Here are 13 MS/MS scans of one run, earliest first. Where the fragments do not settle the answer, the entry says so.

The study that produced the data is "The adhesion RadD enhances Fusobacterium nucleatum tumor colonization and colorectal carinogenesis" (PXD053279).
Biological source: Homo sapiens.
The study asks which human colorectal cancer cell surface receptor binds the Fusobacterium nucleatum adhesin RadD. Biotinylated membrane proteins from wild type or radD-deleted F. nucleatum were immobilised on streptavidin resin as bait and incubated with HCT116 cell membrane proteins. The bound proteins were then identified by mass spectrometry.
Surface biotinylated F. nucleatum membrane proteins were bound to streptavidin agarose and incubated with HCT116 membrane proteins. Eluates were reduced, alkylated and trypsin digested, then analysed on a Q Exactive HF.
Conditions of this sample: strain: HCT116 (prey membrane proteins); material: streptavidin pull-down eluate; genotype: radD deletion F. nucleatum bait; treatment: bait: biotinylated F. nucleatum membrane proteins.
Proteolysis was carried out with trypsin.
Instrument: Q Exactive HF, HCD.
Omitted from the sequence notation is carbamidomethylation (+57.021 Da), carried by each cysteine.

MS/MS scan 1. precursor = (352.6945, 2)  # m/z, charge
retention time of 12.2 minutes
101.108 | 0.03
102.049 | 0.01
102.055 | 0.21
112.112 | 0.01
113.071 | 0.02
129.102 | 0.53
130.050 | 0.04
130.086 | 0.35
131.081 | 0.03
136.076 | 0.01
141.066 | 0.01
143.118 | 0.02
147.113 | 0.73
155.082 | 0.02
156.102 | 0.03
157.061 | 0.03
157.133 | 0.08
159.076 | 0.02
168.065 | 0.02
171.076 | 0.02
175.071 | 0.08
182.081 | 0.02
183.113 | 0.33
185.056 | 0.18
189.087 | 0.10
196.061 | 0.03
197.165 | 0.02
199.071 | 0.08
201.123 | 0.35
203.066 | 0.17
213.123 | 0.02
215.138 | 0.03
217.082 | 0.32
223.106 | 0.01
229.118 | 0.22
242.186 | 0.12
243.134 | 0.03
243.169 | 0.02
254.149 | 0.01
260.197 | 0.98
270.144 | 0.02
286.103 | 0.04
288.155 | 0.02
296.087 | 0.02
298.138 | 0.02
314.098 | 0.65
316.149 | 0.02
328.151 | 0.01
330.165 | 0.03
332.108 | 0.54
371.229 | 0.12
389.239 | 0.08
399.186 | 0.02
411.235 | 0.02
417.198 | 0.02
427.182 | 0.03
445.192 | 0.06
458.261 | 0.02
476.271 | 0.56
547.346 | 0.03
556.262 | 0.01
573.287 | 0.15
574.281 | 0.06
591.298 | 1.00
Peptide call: not identified
Precursor neutral mass: 703.374 Da

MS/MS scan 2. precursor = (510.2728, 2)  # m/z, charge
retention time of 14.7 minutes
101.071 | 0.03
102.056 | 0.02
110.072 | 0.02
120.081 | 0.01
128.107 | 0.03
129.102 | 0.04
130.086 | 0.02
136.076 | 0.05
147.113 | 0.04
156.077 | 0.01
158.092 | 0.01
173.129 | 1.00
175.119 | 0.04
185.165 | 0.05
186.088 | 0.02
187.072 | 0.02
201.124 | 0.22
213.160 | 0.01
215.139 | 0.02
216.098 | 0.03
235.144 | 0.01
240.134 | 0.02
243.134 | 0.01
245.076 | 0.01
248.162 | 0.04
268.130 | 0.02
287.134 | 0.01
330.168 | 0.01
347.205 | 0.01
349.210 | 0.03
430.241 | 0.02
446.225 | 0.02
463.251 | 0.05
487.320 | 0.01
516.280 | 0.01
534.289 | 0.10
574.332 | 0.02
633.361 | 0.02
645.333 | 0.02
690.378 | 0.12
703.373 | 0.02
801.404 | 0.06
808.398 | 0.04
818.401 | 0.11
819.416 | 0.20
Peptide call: no peptide assigned
Precursor neutral mass: 1018.531 Da

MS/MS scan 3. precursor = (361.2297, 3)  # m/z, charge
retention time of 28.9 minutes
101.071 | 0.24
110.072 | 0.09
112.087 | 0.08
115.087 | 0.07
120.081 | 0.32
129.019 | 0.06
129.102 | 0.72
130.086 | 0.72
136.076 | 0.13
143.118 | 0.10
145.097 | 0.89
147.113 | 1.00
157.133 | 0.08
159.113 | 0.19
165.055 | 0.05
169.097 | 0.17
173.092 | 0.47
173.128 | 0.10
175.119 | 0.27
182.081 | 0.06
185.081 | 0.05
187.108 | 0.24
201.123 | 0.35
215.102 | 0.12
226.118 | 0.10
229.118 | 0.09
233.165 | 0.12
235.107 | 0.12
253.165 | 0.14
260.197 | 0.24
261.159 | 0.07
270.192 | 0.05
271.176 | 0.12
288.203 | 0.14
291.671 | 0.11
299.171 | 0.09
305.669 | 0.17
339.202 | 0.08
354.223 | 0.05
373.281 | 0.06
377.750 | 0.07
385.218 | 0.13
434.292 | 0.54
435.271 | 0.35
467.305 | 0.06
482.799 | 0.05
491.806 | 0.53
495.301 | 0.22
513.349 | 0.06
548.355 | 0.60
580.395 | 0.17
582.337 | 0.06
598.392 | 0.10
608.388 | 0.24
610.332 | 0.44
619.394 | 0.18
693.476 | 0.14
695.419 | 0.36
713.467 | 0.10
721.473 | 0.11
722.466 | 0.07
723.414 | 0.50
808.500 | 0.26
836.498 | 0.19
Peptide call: VDIRPQLLK, confident
Source protein: Heterochromatin protein 1-binding protein 3 (HP1BP3, Q5SSJ5) | Location: 294-302 | Precursor neutral mass: 1080.667 Da | Residues the ladder does not order: P5-Q6
Fragment matches:
| m/z | ion |
|---|---|
| 147.113 | y1+ |
| 260.197 | y2+ |
| 373.281 | y3+ |
| 598.392 | y5+ |
| 377.750 | y6++ |
| 434.292 | y7++ |
| 491.806 | y8++ |
| 215.102 | b2+ |
| 129.102 | y1-H2O+ |
| 130.086 | y1-NH3+ |
| 482.799 | y8-H2O++ |
| 187.108 | a2+ |
| 339.202 | internal PQL |
| 385.218 | internal DIR |
| 495.301 | internal IRPQ |
| 101.071 | imm(Q) |
| 112.087 | imm(R-NH3) |

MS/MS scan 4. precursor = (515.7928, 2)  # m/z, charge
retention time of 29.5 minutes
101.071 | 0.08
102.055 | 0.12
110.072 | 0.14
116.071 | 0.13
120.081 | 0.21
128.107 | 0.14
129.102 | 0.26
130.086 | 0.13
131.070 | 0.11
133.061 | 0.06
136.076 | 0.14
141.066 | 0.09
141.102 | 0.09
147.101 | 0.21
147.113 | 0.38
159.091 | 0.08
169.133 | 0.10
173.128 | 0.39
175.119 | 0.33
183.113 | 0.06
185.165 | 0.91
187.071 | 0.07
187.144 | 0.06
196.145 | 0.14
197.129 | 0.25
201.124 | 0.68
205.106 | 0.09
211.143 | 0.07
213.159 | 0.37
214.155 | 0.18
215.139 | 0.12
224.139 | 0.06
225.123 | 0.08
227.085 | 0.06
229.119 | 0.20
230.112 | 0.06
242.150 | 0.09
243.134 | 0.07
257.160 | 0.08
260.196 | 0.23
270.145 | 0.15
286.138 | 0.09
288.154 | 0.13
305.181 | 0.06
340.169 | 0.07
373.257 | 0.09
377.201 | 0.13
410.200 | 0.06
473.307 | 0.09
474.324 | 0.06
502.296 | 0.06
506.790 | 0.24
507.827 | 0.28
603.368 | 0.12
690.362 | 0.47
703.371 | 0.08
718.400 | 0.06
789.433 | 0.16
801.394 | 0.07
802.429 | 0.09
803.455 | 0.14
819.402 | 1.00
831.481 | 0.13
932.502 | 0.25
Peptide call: QLADETLLK, fairly confident
Source protein: Lamin-B1 (LMNB1, P20700) | Location: 183-191 | Precursor neutral mass: 1029.571 Da | Residues the ladder does not order: Q1-L2, T6-L7
Fragment matches:
| m/z | ion |
|---|---|
| 147.113 | y1+ |
| 260.196 | y2+ |
| 474.324 | y4+ |
| 603.368 | y5+ |
| 718.400 | y6+ |
| 789.433 | y7+ |
| 242.150 | b2+ |
| 129.102 | y1-H2O+ |
| 130.086 | y1-NH3+ |
| 224.139 | b2-H2O+ |
| 225.123 | b2-NH3+ |
| 410.200 | b4-H2O+ |
| 101.071 | a1+ |
| 214.155 | a2+ |
| 506.790 | precursor-H2O++ |
| 102.055 | imm(E) |

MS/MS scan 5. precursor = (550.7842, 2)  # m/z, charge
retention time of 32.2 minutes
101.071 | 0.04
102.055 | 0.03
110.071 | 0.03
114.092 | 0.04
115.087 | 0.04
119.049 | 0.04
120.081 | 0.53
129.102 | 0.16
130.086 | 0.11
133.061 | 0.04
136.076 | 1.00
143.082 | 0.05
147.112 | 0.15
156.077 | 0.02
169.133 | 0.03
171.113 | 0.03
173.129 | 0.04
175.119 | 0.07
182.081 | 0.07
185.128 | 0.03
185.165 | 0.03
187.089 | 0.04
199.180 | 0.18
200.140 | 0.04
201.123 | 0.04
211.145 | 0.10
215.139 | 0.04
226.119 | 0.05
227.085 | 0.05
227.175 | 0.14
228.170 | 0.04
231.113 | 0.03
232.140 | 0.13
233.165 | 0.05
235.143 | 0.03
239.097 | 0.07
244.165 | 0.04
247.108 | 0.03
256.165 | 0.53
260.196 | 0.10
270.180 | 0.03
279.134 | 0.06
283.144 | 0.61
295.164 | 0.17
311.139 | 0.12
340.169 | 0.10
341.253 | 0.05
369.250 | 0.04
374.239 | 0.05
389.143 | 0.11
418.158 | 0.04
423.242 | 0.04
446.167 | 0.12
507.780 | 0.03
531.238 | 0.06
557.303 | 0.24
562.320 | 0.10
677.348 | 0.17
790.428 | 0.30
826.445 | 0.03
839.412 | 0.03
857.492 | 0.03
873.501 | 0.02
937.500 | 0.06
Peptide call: YFIDSTNLK, fairly confident
Source protein: Zinc finger protein 593 (ZNF593, O00488) | Location: 69-77 | Precursor neutral mass: 1099.554 Da | Residues the ladder does not order: S5-T6
Fragment matches:
| m/z | ion |
|---|---|
| 147.112 | y1+ |
| 260.196 | y2+ |
| 374.239 | y3+ |
| 562.320 | y5+ |
| 677.348 | y6+ |
| 790.428 | y7+ |
| 937.500 | y8+ |
| 311.139 | b2+ |
| 129.102 | y1-H2O+ |
| 130.086 | y1-NH3+ |
| 283.144 | a2+ |
| 418.158 | internal DSTN |
| 120.081 | imm(F) |
| 136.076 | imm(Y) |

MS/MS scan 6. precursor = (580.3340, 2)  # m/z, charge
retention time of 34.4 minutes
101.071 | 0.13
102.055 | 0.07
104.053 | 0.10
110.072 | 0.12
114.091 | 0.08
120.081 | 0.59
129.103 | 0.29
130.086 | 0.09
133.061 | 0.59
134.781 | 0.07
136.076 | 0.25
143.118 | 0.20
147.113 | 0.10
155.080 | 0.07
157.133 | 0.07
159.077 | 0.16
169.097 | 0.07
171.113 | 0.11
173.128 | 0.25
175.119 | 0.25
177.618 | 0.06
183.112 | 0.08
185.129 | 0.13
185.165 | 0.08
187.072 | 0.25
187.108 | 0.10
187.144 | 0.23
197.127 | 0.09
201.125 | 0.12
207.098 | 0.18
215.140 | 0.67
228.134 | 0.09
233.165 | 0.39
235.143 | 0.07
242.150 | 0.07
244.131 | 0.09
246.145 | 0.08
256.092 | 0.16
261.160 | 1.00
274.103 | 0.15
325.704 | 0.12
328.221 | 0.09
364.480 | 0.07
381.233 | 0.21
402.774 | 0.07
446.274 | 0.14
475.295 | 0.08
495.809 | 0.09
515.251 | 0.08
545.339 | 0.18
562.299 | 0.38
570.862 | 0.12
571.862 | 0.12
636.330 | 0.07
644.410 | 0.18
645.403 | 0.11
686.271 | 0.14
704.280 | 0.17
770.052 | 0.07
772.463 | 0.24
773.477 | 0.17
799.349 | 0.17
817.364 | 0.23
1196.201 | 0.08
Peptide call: no confident match
Precursor neutral mass: 1158.653 Da

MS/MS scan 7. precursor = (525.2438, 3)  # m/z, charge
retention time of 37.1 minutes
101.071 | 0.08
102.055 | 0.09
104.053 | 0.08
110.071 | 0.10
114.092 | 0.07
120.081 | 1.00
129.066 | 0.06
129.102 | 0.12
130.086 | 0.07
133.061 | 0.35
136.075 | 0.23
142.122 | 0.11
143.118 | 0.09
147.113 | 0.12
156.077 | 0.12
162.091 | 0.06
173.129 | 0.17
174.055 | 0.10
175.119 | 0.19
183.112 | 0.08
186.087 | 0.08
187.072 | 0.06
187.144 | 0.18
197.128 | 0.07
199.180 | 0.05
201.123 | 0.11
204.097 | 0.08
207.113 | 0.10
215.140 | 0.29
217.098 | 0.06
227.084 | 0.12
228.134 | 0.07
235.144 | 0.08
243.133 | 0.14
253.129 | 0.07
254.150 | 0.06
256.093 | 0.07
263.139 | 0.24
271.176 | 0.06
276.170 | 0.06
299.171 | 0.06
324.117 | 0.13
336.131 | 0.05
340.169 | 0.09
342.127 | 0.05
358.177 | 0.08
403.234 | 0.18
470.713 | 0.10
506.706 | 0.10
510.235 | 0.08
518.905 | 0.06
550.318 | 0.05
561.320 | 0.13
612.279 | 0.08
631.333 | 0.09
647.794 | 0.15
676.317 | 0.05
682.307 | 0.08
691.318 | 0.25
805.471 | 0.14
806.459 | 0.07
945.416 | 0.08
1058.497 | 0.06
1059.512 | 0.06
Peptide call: unassigned
Precursor neutral mass: 1572.710 Da

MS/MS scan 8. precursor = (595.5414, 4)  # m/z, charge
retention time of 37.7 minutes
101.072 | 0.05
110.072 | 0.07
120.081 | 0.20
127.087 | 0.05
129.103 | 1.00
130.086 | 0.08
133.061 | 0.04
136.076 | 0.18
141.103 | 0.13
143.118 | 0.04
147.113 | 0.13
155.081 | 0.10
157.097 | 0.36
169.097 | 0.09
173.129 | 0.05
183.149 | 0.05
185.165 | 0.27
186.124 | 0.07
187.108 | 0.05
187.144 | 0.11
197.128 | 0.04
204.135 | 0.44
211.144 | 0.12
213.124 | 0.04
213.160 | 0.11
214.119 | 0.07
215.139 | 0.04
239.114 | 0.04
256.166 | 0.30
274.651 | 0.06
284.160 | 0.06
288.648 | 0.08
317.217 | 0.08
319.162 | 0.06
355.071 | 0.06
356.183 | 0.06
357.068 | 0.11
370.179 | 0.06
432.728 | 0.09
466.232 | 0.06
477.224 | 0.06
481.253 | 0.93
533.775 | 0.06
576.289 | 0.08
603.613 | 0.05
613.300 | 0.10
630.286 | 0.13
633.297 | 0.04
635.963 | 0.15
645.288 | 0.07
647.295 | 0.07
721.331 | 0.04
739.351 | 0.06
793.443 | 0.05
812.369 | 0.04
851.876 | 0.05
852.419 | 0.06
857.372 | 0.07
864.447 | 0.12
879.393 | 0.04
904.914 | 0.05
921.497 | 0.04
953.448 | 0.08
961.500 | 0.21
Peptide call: none found
Precursor neutral mass: 2378.136 Da

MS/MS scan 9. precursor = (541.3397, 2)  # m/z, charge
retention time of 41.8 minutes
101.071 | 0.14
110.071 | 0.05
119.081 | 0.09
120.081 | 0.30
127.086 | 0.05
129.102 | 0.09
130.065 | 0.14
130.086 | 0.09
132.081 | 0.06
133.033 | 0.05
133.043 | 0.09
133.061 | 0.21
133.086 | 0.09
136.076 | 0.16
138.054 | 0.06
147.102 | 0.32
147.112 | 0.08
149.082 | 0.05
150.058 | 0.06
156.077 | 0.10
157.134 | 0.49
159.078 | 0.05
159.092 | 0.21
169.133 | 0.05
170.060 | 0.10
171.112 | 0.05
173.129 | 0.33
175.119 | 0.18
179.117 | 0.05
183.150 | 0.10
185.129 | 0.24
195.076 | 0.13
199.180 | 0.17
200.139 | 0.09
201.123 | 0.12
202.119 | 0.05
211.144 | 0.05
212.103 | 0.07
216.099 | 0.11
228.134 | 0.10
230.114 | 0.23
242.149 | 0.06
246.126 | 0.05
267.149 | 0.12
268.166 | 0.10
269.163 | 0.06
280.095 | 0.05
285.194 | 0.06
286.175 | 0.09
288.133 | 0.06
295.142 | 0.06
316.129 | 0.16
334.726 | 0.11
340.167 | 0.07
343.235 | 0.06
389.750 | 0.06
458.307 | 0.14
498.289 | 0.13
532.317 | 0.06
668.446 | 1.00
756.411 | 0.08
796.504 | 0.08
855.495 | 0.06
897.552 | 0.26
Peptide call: ALTQPLGLLR, leaning
Precursor neutral mass: 1080.665 Da
Fragment matches:
| m/z | ion |
|---|---|
| 175.119 | y1+ |
| 458.307 | y4+ |
| 668.446 | y6+ |
| 334.726 | y6++ |
| 796.504 | y7+ |
| 897.552 | y8+ |
| 185.129 | b2+ |
| 286.175 | b3+ |
| 268.166 | b3-H2O+ |
| 157.134 | a2+ |
| 101.071 | imm(Q) |

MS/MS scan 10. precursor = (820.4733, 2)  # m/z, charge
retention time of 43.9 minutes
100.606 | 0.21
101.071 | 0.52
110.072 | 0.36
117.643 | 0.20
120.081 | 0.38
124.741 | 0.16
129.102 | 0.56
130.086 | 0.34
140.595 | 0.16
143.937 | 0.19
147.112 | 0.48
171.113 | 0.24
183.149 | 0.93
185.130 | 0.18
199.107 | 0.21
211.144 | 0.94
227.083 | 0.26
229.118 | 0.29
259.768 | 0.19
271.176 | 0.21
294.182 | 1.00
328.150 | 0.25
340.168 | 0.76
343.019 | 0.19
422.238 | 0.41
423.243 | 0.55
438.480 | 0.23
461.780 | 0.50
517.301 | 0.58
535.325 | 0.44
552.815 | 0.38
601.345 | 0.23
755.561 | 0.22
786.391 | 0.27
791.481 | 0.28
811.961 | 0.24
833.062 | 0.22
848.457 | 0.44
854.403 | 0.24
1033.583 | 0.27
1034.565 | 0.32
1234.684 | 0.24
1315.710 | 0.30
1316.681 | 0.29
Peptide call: no reliable match
Precursor neutral mass: 1638.932 Da

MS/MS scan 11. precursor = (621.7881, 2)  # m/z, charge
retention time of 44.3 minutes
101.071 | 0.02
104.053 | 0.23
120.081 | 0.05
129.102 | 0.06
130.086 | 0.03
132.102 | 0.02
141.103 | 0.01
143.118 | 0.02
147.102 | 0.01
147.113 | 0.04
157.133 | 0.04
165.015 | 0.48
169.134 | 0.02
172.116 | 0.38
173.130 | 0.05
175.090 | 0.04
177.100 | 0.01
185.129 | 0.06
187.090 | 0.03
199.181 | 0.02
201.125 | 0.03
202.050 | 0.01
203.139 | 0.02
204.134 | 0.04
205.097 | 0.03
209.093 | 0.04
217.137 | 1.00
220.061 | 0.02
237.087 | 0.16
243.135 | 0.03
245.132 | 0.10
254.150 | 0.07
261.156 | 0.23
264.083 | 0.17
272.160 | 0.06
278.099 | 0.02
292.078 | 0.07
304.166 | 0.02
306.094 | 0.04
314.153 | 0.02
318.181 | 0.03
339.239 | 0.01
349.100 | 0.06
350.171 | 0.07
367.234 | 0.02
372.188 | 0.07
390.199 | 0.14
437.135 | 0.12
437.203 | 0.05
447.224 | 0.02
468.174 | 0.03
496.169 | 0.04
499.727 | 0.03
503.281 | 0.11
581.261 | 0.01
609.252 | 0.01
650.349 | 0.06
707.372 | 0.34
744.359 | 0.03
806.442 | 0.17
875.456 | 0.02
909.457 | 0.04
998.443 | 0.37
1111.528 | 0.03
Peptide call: unidentified
Precursor neutral mass: 1241.562 Da

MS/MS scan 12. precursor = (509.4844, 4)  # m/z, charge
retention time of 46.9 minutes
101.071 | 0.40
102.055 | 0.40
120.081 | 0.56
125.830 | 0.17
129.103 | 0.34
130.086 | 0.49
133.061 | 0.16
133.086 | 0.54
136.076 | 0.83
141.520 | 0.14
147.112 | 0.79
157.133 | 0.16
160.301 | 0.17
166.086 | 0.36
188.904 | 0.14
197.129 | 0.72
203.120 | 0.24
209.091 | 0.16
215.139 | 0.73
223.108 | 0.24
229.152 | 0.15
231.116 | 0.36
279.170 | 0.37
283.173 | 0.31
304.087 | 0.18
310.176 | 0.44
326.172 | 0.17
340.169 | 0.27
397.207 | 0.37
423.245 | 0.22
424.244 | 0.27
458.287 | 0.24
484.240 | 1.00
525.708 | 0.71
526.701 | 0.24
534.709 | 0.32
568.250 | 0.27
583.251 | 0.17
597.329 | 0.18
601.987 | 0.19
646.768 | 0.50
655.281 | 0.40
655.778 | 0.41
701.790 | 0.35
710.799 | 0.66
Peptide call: not identified
Precursor neutral mass: 2033.908 Da

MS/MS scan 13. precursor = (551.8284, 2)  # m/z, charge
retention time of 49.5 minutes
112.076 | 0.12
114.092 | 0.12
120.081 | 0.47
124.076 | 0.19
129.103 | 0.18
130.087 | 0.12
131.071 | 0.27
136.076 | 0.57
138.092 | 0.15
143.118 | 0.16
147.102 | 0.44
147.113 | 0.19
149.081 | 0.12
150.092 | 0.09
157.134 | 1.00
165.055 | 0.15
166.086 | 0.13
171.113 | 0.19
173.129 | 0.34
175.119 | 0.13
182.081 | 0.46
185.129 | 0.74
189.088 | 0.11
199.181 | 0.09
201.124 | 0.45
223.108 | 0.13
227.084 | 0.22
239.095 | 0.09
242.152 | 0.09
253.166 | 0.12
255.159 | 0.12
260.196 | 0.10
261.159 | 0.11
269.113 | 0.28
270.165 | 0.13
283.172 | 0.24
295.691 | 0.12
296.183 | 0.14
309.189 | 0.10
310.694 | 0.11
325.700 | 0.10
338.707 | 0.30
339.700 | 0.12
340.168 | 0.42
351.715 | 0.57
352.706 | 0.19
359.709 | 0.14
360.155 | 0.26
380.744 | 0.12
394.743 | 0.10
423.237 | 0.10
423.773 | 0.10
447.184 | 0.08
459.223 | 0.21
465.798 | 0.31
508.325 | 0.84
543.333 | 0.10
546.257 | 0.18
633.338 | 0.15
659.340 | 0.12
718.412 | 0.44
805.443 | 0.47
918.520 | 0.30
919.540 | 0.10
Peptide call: ALISPFDVIK, leaning
Precursor neutral mass: 1101.642 Da
Fragment matches:
| m/z | ion |
|---|---|
| 147.113 | y1+ |
| 260.196 | y2+ |
| 718.412 | y6+ |
| 359.709 | y6++ |
| 805.443 | y7+ |
| 918.520 | y8+ |
| 185.129 | b2+ |
| 129.103 | y1-H2O+ |
| 130.087 | y1-NH3+ |
| 157.134 | a2+ |
| 360.155 | internal PFD |
| 447.184 | internal SPFD |
| 459.223 | internal PFDV |
| 120.081 | imm(F) |